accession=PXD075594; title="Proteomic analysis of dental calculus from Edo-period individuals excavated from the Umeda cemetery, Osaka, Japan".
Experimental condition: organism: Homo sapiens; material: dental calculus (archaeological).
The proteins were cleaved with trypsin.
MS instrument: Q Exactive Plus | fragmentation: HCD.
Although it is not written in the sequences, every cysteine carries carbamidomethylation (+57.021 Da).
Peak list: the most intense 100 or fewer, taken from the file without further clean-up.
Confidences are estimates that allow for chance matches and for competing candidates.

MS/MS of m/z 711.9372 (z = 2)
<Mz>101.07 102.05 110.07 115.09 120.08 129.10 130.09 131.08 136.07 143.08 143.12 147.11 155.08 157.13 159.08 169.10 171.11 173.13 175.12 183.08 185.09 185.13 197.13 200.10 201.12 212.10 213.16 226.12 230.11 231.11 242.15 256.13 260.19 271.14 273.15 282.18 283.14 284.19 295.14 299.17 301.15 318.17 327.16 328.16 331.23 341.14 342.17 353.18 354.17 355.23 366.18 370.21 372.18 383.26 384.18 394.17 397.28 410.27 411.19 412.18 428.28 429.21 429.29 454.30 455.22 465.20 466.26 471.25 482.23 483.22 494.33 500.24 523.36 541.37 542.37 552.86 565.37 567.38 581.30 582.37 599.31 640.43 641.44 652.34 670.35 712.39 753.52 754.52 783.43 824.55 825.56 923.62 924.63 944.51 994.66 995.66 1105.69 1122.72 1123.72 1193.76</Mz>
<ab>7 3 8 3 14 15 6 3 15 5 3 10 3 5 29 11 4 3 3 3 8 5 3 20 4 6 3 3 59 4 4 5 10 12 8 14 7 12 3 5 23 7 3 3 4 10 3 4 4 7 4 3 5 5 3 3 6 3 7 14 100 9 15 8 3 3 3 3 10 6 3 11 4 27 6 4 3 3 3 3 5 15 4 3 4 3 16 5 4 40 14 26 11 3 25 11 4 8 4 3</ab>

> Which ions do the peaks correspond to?
Imm-Q = 101.07, int AA-28 = 115.09, y1-18 = 129.10, y1-17 = 130.09, a2 = 131.08, int AA = 143.08, int AV-28 = 143.12, y1 = 147.11, int AL-28 = 157.13, b2 = 159.08, int PA = 169.10, int AV = 171.11, int AL = 185.13, int AQ = 200.10, b3-18 = 212.10, int LV = 213.16, b3 = 230.11, b3 13C = 231.11, int AVA = 242.15, y2 = 260.19, int AAQ = 271.14, a4 = 273.15, int LPA = 282.18, b4-18 = 283.14, int VAL = 284.19, int QAV = 299.17, b4 = 301.15, int GAAQ = 328.16, y3 = 331.23, int AAQA = 342.17, int AVAL = 355.23, int AQAV = 370.21, int VALV = 383.26, int ALVL = 397.28, y4-18 = 410.27, b5-18 = 411.19, b5-17 = 412.18, y4 = 428.28, b5 = 429.21, y4 13C = 429.29, b6-18 = 482.23, b6-17 = 483.22, b6 = 500.24, y5 = 541.37, y5 13C = 542.37, b7-18 = 581.30, b7 = 599.31, y6 = 640.43, y6 13C = 641.44, b8-18 = 652.34, b8 = 670.35, y7 = 753.52, y7 13C = 754.52, b9 = 783.43, y8 = 824.55, y8 13C = 825.56, y9 = 923.62, y9 13C = 924.63, y10 = 994.66, y10 13C = 995.66, y11-17 = 1105.69, y11 = 1122.72, y11 13C = 1123.72, y12 = 1193.76

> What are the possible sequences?
TGAAQAVALVLPALK - 99%

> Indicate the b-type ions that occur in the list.
b2, b3, b4, b5, b6, b7, b8 and b9.